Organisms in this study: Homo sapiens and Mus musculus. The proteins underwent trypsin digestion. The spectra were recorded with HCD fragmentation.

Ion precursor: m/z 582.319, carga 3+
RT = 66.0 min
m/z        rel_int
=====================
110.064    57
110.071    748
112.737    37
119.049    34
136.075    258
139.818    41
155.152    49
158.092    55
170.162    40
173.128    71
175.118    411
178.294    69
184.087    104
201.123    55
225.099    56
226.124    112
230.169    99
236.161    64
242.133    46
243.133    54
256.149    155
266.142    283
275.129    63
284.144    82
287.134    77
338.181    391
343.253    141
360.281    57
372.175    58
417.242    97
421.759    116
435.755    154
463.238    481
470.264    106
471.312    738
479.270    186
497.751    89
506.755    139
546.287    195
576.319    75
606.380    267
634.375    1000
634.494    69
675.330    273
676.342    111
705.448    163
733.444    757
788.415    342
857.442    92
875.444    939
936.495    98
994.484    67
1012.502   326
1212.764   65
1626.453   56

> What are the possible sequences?
[TMT6plex]-IQYVHSLEELER
Probability: 0.99

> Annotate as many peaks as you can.
634.375 -> b3; 875.444 -> y7; 733.444 -> b4; 110.071 -> immonium H; 471.312 -> b2; 175.118 -> y1; 338.181 -> int HSL; 788.415 -> y6; 1012.502 -> y8; 675.330 -> y5; 606.380 -> a3; 136.075 -> immonium Y; 546.287 -> y4; 479.270 -> b6²⁺; 705.448 -> a4; 435.755 -> b5²⁺; 343.253 -> b1; 506.755 -> y8²⁺; 470.264 -> b6-H2O²⁺; 230.169 -> cleaved tag; 417.242 -> y3; 857.442 -> y7-H2O; 497.751 -> y8-H2O²⁺; 287.134 -> y2-NH3; 576.319 -> precursor-H2O³⁺; 173.128 -> int SL-CO; 994.484 -> y8-H2O; 372.175 -> int LEE; 225.099 -> int HS; 158.092 -> y1-NH3; 201.123 -> int SL; 243.133 -> int LE